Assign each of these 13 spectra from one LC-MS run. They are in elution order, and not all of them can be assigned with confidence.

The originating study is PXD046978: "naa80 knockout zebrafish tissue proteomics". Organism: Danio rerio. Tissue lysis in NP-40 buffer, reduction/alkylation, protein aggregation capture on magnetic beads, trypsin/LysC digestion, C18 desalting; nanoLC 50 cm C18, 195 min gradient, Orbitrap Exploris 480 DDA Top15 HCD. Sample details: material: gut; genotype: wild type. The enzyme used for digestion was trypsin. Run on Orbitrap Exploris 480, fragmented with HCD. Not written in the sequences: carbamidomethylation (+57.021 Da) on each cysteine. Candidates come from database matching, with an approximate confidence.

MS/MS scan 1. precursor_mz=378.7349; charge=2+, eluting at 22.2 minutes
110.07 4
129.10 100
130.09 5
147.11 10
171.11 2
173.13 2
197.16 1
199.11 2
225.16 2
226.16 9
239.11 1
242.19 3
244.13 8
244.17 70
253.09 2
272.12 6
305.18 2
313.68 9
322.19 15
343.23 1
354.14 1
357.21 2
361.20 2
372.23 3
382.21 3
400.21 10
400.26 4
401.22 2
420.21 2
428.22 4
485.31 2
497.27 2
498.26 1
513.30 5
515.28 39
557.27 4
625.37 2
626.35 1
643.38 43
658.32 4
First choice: IKDGVPK
Confidence: 95%
Mods: none
Explained intensity: 86%
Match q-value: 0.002
Protein's organism: Danio rerio
Neutral mass: 755.455 Da
Fragment assignments: 129.10 is y_1-H2O, 244.17 is y_2, 643.38 is y_6, 515.28 is y_5, 322.19 is y_6++, 147.11 is y_1, 226.16 is y_2-H2O, 313.68 is y_6-NH3++, 244.13 is int KD, 272.12 is int DGV, 130.09 is y_1-NH3, 513.30 is b_5, 242.19 is b_2, 357.21 is b_3, 485.31 is a_5, 625.37 is y_6-H2O, 497.27 is y_5-H2O, 199.11 is b_4-NH3++, 225.16 is b_2-NH3, 626.35 is y_6-NH3, 498.26 is y_5-NH3, 343.23 is y_3

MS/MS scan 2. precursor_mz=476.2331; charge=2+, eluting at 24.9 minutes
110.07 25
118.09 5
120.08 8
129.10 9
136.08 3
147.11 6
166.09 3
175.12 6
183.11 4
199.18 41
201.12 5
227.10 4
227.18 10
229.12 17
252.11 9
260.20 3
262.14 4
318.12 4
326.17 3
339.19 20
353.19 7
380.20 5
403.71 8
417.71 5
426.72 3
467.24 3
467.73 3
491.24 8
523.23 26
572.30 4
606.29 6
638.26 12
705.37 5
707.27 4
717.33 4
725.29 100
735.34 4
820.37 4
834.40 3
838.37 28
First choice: LLDSSTCR
Confidence: 70%
Competing matches: none of these (confidence 30%)
Neutral mass: 950.452 Da
Fragment assignments: 725.29 is y_6, 199.18 is a_2, 838.37 is y_7, 523.23 is y_4, 229.12 is int LD, 227.18 is b_2, 175.12 is y_1, 201.12 is int LD-CO, 820.37 is y_7-H2O, 318.12 is y_2-NH3, 707.27 is y_6-H2O

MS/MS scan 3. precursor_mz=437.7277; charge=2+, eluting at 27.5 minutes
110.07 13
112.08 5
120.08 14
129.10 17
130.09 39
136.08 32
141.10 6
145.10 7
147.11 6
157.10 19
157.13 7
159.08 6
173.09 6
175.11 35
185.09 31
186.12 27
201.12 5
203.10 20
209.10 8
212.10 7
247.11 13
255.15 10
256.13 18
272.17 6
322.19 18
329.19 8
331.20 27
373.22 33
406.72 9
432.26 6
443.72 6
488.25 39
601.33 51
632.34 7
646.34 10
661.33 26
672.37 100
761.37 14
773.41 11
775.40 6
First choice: unassigned
Neutral mass: 873.441 Da

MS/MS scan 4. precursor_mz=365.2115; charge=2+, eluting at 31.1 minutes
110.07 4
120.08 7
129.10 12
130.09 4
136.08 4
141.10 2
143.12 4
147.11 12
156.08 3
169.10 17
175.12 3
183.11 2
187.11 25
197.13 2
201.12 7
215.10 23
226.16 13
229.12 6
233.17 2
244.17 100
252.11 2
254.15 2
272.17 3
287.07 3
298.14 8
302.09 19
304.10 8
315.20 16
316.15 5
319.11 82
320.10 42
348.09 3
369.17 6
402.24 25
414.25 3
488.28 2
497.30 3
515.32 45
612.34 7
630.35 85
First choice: VDLSAPK
Confidence: 95%
Mods: none
Explained intensity: 67%
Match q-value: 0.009
Neutral mass: 728.408 Da
Fragment assignments: 244.17 is y_2, 630.35 is y_6, 515.32 is y_5, 402.24 is y_4, 187.11 is a_2, 215.10 is b_2, 169.10 is int AP, 315.20 is y_3, 226.16 is y_2-H2O, 129.10 is y_1-H2O, 147.11 is y_1, 298.14 is int DLS-H2O, 612.34 is y_6-H2O, 201.12 is int LS, 229.12 is int DL, 316.15 is int DLS, 130.09 is y_1-NH3, 497.30 is y_5-H2O, 183.11 is int LS-H2O, 141.10 is int AP-CO

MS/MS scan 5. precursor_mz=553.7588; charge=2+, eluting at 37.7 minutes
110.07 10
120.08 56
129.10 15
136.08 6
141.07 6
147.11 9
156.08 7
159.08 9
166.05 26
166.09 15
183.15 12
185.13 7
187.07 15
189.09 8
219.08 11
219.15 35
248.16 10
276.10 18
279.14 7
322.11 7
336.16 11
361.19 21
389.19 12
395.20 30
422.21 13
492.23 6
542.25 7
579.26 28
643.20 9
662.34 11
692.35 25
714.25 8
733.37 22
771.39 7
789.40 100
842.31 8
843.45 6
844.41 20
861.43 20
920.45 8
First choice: ADMPLSDETK
Confidence: 95%
Mods: none
Explained intensity: 41%
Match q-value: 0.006
Protein's organism: Danio rerio
Neutral mass: 1105.503 Da
Fragment assignments: 789.40 is y_7, 395.20 is y_7++, 579.26 is y_5, 692.35 is y_6, 129.10 is y_1-H2O, 187.07 is b_2, 248.16 is y_2, 159.08 is a_2, 147.11 is y_1, 920.45 is y_8, 542.25 is int PLSDE, 771.39 is y_7-H2O, 492.23 is y_4

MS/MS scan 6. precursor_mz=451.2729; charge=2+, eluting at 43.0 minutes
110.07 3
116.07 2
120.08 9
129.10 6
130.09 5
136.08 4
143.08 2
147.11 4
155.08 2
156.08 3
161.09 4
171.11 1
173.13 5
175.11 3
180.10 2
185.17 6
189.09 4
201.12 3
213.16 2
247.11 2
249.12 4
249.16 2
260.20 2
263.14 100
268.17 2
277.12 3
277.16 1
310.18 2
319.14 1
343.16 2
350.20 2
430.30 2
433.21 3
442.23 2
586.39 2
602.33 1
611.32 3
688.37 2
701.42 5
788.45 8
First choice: LSDGVAVIK
Confidence: 95%
Mods: none
Explained intensity: 20%
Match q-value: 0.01
Protein's organism: Danio rerio
Neutral mass: 900.531 Da
Fragment assignments: 788.45 is y_8, 129.10 is y_1-H2O, 130.09 is y_1-NH3, 173.13 is a_2, 701.42 is y_7, 147.11 is y_1, 201.12 is b_2, 586.39 is y_6, 260.20 is y_2, 430.30 is y_4

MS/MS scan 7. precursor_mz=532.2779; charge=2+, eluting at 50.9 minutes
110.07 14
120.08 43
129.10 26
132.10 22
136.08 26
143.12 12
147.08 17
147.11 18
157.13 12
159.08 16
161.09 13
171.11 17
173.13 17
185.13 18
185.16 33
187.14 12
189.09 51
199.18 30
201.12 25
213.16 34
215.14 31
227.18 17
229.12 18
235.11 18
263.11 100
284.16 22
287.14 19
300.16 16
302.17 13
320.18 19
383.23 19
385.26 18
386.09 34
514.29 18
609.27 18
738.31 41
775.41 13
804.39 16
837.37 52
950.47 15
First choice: ILVEEMSSR
Confidence: 85%
Competing matches: none of these (confidence 15%)
Mods: none
Explained intensity: 18%
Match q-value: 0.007
Protein's organism: Danio rerio
Neutral mass: 1062.541 Da
Fragment assignments: 837.37 is y_7, 738.31 is y_6, 199.18 is a_2, 609.27 is y_5, 227.18 is b_2, 950.47 is y_8

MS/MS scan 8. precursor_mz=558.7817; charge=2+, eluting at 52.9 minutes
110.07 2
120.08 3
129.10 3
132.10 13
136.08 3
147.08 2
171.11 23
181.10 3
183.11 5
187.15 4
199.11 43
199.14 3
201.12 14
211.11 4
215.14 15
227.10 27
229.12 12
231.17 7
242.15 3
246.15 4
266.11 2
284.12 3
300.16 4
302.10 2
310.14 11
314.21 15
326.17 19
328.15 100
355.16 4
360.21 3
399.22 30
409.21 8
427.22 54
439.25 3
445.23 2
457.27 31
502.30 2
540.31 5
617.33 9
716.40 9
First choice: EGDVVDVVER
Confidence: 70%
Competing matches: none of these (confidence 30%)
Neutral mass: 1115.549 Da
Fragment assignments: 399.22 is y_7-H2O++, 617.33 is y_5, 716.40 is y_6, 300.16 is y_5-H2O++, 502.30 is y_4, 302.10 is b_3

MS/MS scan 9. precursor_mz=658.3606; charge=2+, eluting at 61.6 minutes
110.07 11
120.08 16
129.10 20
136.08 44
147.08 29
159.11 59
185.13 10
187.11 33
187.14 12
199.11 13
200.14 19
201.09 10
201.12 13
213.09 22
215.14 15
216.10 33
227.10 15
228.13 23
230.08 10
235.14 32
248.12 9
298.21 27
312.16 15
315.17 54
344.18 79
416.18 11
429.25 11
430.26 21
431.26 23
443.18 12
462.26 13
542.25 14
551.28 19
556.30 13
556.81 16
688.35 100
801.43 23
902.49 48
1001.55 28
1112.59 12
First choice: VSQVTLEEVPSK
Confidence: 90%
Mods: none
Explained intensity: 49%
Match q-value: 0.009
Protein's organism: Danio rerio
Neutral mass: 1314.707 Da
Fragment assignments: 688.35 is y_6, 344.18 is int TLE, 159.11 is a_2, 315.17 is b_3, 902.49 is y_8, 187.11 is b_2, 1001.55 is y_9, 801.43 is y_7, 129.10 is y_1-H2O, 556.81 is y_10-H2O++ 13C, 556.30 is y_10-H2O++, 1112.59 is y_10-NH3

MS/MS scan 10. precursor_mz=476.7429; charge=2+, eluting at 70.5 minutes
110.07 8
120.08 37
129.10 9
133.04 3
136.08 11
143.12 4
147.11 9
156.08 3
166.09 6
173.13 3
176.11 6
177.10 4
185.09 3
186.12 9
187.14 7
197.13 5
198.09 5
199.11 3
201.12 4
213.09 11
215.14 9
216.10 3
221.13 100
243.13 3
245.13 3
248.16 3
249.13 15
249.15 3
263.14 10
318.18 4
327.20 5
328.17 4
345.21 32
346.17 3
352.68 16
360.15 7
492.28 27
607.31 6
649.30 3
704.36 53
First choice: TFPDFPTK
Confidence: 95%
Mods: none
Explained intensity: 75%
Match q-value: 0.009
Protein's organism: Danio rerio
Neutral mass: 951.471 Da
Fragment assignments: 221.13 is a_2, 704.36 is y_6, 120.08 is immonium F, 345.21 is y_3, 492.28 is y_4, 352.68 is y_6++, 249.13 is b_2, 213.09 is int PD, 129.10 is y_1-H2O, 147.11 is y_1, 360.15 is int FPD, 607.31 is y_5, 327.20 is y_3-H2O, 328.17 is b_3-H2O, 318.18 is a_3, 199.11 is int PT, 248.16 is y_2, 185.09 is int PD-CO, 346.17 is b_3

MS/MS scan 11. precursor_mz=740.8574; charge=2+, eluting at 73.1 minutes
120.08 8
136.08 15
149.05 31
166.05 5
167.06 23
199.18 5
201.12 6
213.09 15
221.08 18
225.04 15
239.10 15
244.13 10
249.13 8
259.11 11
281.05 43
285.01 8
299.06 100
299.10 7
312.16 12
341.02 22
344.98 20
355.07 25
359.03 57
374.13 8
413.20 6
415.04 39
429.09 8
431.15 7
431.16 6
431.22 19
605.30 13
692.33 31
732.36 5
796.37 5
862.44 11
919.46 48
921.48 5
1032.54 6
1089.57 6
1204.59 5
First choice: EFDGIGGLSGGGATSR
Confidence: 90%
Mods: none
Explained intensity: 23%
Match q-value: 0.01
Protein's organism: Danio rerio
Neutral mass: 1479.700 Da
Fragment assignments: 919.46 is y_11, 692.33 is y_8, 605.30 is y_7, 862.44 is y_10, 259.11 is b_2-H2O, 249.13 is a_2, 120.08 is immonium F, 374.13 is b_3-H2O, 431.15 is b_4-H2O, 1089.57 is y_13, 1032.54 is y_12, 1204.59 is y_14

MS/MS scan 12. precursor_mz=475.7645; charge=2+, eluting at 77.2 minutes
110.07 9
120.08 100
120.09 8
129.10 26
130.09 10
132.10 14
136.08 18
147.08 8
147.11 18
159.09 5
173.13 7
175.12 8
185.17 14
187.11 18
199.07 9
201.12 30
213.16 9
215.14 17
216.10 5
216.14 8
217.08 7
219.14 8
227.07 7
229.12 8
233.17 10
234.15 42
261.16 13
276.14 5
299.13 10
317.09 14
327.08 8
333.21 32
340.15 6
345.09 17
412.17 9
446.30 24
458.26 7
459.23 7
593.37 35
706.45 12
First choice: EDLFIVSK
Confidence: 98%
Mods: none
Explained intensity: 72%
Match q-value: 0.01
Protein's organism: Danio rerio
Neutral mass: 949.514 Da
Fragment assignments: 120.08 is immonium F, 234.15 is y_2, 593.37 is y_5, 333.21 is y_3, 201.12 is int DL-CO, 129.10 is y_1-H2O, 446.30 is y_4, 187.11 is int VS, 147.11 is y_1, 215.14 is y_4-NH3++, 185.17 is int IV-CO, 261.16 is int LF, 706.45 is y_6, 233.17 is int LF-CO, 130.09 is y_1-NH3, 213.16 is int IV, 216.14 is y_2-H2O, 229.12 is int DL, 227.07 is b_2-H2O, 217.08 is a_2, 340.15 is b_3-H2O

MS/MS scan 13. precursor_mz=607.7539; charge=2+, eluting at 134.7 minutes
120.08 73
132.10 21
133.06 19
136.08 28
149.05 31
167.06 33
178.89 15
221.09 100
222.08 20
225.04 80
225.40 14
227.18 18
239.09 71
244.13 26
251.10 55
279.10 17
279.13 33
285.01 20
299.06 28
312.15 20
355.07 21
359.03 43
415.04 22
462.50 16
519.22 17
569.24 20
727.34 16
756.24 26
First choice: unassigned
Neutral mass: 1213.493 Da